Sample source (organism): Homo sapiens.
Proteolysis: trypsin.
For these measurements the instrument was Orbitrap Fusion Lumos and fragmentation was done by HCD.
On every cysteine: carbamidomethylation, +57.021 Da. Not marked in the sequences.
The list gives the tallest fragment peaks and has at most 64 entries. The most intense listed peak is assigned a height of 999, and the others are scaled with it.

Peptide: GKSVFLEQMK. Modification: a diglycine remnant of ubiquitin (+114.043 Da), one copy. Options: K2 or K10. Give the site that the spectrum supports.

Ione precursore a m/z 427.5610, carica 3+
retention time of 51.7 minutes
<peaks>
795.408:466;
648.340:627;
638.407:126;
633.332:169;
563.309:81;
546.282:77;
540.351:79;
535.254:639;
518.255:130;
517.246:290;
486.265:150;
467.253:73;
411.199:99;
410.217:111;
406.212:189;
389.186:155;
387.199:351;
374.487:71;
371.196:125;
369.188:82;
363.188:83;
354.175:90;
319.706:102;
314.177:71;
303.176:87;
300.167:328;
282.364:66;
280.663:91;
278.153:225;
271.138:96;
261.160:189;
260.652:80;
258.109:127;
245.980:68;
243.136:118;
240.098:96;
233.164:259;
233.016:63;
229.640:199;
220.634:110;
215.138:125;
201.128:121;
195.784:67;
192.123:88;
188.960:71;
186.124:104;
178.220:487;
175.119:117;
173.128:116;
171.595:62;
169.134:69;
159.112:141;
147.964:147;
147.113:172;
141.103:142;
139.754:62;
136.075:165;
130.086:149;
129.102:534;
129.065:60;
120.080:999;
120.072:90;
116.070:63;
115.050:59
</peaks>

When tested against y4 at 535.254, y5 at 648.340 and y6 at 795.408, the placement at K2 holds and the placement at K10 does not. site: K2 | peptide: GK[GG]SVFLEQMK.

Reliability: 99%
Matched peaks:
- 147.113: y1 +K
- 278.153: y2 +M
- 406.212: y3 +Q
- 535.254: y4 +E
- 648.340: y5 +L
- 795.408: y6 +F
- 300.167: b2 +GK[GG]
- 387.199: b3 +S
- 486.265: b4 +V
- 633.332: b5 +F
- 129.102: y1-H2O
- 130.086: y1-NH3
- 389.186: y3-NH3
- 517.246: y4-H2O
- 369.188: b3-H2O
- 215.138: internal LE-CO
- 233.164: internal FL-CO
- 240.098: internal EQ-H2O
- 243.136: internal LE
- 258.109: internal EQ
- 261.160: internal FL
- 120.080: imm. F